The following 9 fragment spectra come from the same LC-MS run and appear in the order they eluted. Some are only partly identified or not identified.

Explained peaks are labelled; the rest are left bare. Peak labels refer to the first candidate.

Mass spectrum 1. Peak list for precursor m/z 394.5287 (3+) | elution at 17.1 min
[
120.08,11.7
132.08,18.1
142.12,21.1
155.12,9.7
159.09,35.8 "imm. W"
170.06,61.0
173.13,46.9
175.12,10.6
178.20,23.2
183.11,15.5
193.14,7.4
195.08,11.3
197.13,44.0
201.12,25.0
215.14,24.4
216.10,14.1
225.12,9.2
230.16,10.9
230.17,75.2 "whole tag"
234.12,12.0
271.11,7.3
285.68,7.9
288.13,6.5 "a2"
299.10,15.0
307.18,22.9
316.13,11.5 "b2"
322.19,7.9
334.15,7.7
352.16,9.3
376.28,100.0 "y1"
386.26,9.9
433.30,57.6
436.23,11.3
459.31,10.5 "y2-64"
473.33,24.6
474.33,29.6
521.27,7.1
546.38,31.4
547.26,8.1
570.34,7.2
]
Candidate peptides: {"WEVDEM(+15.99)K(+229.16)": 0.35, "another sequence or form": 0.65}

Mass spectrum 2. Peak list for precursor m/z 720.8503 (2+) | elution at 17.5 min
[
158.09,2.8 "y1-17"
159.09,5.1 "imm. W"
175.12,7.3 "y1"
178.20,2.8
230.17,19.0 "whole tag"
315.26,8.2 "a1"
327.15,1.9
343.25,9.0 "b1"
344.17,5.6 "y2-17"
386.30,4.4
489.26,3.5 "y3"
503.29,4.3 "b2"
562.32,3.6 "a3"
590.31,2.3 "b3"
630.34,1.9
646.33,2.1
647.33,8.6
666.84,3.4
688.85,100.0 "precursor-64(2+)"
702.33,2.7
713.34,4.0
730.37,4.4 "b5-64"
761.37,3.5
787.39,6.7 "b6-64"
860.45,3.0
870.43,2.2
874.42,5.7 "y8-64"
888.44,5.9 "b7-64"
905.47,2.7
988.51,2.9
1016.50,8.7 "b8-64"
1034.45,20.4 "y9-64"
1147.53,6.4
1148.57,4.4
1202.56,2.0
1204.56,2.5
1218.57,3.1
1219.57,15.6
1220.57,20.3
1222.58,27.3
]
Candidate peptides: {"(+229.16)-IC(+57.02)SGM(+15.99)GTQWR": 0.85, "another sequence or form": 0.15}
Monoisotopic mass: 1439.6852 Da
Protein's organism: Mus musculus

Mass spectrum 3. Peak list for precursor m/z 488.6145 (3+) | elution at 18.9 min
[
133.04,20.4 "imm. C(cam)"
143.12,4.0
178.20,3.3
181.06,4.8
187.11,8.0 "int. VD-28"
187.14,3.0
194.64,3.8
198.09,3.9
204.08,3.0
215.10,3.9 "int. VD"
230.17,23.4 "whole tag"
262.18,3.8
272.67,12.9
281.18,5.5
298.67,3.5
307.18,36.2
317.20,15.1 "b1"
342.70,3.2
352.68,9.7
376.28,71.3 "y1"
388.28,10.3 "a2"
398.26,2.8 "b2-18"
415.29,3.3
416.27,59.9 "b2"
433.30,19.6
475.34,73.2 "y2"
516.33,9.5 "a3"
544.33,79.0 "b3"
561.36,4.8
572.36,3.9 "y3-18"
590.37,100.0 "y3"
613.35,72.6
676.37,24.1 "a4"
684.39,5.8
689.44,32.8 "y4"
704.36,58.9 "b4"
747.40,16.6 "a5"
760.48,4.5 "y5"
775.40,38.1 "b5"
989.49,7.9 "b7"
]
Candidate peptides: {"(+229.16)-SVQC(+57.02)AVDVK(+229.16)": 0.99}
Monoisotopic mass: 1462.8219 Da
Protein's organism: Mus musculus

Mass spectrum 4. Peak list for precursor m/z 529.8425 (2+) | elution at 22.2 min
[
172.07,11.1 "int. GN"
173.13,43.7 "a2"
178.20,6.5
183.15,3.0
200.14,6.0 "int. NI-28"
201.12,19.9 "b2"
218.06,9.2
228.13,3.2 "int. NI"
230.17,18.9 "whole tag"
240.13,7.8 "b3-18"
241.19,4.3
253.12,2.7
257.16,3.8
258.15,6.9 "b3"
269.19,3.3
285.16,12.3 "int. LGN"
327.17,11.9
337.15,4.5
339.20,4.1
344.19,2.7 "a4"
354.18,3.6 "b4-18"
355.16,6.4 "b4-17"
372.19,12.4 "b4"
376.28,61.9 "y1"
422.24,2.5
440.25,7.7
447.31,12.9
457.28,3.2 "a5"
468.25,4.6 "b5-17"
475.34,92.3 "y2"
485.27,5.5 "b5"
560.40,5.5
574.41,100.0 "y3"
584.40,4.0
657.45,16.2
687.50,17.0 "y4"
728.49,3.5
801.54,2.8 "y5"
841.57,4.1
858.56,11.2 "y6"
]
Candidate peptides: {"SLGNIVVK(+229.16)": 0.99}
Monoisotopic mass: 1057.6698 Da
Protein's organism: Mus musculus

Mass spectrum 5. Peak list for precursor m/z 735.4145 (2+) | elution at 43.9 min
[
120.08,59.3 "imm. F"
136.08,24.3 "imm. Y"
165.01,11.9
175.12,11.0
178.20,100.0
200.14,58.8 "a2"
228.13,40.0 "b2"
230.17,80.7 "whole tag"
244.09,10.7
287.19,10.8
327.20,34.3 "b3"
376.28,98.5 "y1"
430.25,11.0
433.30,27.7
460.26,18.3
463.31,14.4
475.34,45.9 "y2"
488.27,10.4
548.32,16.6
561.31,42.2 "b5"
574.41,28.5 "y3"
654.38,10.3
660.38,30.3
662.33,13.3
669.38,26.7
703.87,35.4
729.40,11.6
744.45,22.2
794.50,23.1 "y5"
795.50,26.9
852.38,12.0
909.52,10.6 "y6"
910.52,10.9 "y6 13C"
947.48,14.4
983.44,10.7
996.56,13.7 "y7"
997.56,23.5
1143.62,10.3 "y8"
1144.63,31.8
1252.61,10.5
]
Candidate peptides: {"NLVFSDGYVVK(+229.16)": 0.99}
Monoisotopic mass: 1468.8129 Da
Protein's organism: Mus musculus

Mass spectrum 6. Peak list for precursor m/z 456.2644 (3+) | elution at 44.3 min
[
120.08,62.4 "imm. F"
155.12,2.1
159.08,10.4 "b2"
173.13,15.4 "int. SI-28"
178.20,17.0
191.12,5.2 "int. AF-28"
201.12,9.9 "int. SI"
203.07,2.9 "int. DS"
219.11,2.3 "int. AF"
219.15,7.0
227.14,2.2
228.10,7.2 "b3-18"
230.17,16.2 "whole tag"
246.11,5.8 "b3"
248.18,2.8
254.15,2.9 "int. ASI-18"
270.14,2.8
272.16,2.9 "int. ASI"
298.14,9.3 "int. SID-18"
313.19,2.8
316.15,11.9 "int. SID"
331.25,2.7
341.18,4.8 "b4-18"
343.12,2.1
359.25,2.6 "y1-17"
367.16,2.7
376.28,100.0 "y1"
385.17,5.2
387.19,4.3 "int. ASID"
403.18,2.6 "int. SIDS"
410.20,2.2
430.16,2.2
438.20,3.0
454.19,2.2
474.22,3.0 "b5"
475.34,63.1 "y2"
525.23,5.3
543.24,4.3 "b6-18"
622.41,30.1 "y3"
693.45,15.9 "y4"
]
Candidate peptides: {"SASIDSLAFVK(+229.16)": 0.99}
Monoisotopic mass: 1365.7707 Da
Protein's organism: Mus musculus

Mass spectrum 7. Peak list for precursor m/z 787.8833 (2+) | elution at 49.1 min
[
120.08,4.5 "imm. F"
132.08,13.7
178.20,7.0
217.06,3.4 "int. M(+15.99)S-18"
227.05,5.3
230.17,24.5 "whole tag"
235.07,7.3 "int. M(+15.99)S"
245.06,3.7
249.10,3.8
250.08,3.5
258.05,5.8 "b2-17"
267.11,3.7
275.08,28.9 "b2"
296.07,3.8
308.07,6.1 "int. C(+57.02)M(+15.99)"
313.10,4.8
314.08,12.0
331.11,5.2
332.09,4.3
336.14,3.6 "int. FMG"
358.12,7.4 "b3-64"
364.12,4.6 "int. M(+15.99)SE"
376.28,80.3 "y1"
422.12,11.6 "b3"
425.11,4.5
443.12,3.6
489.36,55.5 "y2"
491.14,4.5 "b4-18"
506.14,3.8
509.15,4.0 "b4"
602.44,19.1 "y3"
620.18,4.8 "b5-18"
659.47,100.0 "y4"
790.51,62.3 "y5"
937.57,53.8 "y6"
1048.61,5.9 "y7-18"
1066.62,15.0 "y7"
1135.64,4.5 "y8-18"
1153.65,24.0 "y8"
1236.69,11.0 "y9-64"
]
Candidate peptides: {"NC(+57.02)M(+15.99)SEFMGLIK(+229.16)": 0.99}
Monoisotopic mass: 1573.7505 Da
Protein's organism: Mus musculus

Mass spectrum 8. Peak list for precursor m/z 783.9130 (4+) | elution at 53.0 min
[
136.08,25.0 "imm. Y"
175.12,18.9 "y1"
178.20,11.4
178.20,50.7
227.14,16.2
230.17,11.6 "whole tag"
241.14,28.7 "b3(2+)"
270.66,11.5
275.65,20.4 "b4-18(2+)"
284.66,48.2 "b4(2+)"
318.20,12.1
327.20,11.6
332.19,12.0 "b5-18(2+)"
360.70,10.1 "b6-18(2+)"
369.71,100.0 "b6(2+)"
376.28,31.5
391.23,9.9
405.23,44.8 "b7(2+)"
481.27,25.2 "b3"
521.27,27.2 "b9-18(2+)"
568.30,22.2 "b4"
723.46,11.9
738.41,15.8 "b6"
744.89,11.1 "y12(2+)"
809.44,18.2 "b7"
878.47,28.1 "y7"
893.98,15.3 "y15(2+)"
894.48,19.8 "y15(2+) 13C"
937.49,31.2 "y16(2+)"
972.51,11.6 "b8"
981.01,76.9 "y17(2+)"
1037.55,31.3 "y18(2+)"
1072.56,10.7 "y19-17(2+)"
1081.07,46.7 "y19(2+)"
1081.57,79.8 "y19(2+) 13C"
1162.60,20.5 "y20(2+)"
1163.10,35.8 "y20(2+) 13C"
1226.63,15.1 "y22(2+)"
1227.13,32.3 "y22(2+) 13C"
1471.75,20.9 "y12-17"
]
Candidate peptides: {"(+229.16)-GGHSLGAYSISSGIQPIREDVAQYIER": 0.99}
Monoisotopic mass: 3131.6203 Da
Protein's organism: Mus musculus

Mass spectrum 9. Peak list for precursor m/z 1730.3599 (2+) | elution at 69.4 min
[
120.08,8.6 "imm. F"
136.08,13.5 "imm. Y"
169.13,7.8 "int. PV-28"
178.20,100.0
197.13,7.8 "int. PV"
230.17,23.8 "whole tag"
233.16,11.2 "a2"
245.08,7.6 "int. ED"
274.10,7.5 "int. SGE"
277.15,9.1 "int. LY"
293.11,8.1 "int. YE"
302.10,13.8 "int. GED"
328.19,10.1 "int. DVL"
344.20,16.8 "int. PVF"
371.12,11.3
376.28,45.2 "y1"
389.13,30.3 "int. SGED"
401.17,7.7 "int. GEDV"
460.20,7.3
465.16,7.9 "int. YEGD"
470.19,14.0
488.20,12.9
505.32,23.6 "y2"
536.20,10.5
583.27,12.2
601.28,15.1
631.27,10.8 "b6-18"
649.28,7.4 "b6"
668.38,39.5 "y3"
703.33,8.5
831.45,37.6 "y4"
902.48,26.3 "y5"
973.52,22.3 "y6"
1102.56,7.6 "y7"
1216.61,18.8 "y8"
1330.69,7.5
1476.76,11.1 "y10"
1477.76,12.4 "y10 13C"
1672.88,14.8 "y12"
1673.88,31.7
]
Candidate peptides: {"LFSGEDVLYEGDSIVYPVFINEAAYYEK(+229.16)": 0.90}
Monoisotopic mass: 3458.7013 Da
Protein's organism: Mus musculus

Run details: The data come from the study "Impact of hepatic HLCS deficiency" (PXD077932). Organism: Mus musculus. Sample conditions: run type: fraction series; material: liver; genotype: Hlcs floxed; time: 24 h fasted; tmt mix: eGFP-injected control and iCre-injected Hlcs liver knockout; fraction: 1. For digestion, trypsin was used. How were the spectra acquired? On Orbitrap Fusion Lumos, using HCD.